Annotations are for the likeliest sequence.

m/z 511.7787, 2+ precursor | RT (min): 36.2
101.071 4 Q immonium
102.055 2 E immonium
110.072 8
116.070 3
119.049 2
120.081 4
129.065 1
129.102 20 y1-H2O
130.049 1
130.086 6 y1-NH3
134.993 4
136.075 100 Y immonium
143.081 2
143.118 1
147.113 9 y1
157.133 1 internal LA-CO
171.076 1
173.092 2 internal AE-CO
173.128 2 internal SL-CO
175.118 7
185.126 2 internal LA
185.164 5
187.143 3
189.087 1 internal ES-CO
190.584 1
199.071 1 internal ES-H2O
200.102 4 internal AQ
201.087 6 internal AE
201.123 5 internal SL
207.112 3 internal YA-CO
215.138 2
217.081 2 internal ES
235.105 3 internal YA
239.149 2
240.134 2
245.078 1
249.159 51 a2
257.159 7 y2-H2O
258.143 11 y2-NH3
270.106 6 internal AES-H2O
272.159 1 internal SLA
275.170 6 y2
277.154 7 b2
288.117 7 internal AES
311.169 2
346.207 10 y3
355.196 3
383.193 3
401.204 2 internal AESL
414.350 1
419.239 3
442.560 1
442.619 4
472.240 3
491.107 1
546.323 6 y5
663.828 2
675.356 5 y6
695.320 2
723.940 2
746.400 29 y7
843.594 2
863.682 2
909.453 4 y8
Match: LYAESLAQK (confidence 0.99)
Mods: none
Theoretical neutral mass: 1021.5444 Da
Precursor mass error: -1.5 ppm
Share of listed intensity explained: 80%
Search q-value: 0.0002
From protein: DNA mismatch repair protein MutL (mutL, A0AA87NNM9)
Precursor neutral mass: 1021.543 Da

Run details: Sample details: material: cell pellet. The protease used was trypsin. Mass spectrometer used: Q Exactive.